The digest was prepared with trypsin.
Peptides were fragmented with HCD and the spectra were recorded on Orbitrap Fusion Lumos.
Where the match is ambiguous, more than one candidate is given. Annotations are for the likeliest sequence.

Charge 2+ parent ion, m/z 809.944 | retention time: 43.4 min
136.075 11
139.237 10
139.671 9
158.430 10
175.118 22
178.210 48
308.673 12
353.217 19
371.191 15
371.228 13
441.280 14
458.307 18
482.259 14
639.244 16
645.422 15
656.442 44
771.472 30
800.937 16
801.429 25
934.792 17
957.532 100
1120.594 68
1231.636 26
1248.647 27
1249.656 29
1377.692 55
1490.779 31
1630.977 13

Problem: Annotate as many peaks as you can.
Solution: 957.532 y9; 1120.594 y10; 1377.692 y12; 656.442 y6; 1490.779 y13; 771.472 y7; 1249.656 y11 13C; 1248.647 y11; 1231.636 y11-17; 801.429 prec-17^2; 175.118 y1; 353.217 b3-18; 458.307 y4; 800.937 prec-18^2; 371.191 int. LEQ; 482.259 b4-17; 441.280 y4-17; 371.228 b3; 136.075 immonium Y

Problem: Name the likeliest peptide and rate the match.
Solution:
#1 KLEQYGEDVVALVR (confident)